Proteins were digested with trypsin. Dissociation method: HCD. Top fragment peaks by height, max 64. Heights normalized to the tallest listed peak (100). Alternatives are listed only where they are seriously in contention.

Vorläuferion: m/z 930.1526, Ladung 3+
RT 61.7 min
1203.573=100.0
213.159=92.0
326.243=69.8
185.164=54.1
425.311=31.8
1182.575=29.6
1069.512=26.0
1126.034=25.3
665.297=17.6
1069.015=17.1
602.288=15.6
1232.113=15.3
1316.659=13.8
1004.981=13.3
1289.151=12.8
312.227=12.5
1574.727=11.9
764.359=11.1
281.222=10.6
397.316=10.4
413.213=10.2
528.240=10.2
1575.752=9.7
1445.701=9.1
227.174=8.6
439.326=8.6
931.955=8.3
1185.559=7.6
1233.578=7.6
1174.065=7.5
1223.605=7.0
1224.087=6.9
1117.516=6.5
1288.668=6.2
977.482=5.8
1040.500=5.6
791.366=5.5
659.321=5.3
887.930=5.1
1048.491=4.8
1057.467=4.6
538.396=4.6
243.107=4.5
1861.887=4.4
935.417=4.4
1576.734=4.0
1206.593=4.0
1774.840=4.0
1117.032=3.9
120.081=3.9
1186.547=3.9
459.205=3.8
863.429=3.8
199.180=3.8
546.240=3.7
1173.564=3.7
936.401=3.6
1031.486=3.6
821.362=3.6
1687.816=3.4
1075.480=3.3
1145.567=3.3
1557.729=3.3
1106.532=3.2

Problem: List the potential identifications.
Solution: {"VLIVLNGAFSSIEEIPENVVHDHEK": "secure, 99%"}

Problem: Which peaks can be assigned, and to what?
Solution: y10 = 1203.573, b2 = 213.159, b3 = 326.243, a2 = 185.164, b4 = 425.311, y21(2+) = 1182.575, y19(2+) M+1 = 1069.512, y20(2+) = 1126.034, y5 = 665.297, y19(2+) = 1069.015, y10(2+) = 602.288, y22(2+) = 1232.113, y11 = 1316.659, y17(2+) = 1004.981, y13 = 1574.727, y6 = 764.359, a4 = 397.316, y3 = 413.213, y4 = 528.240, y12 = 1445.701, internal LI = 227.174, internal LIVL = 439.326, y10-18 = 1185.559, y21-17(2+) = 1174.065, y22-17(2+) = 1223.605, y20-17(2+) = 1117.516, y8 = 977.482, y18(2+) = 1040.500, y15(2+) = 887.930, b5 = 538.396, internal NGA = 243.107, y16 = 1861.887, y15 = 1774.840, y20-18(2+) = 1117.032, imm F = 120.081, y10-17 = 1186.547, internal SIEE = 459.205, y7 = 863.429, internal LI-28 = 199.180, y21-18(2+) = 1173.564, y18-18(2+) = 1031.486, y14 = 1687.816, y13-17 = 1557.729, y9 = 1106.532

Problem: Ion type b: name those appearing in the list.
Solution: b2, b3, b4 and b5.

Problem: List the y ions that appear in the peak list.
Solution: y3, y4, y5, y6, y7, y8, y9, y10, y11, y12, y13, y14, y15, y16, y17, y18, y19, y20, y21 and y22.

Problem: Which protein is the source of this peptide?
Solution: Carbohydrate sulfotransferase 10 (CHST10, O43529), residues 137 to 161.

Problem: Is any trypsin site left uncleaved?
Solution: No site was missed.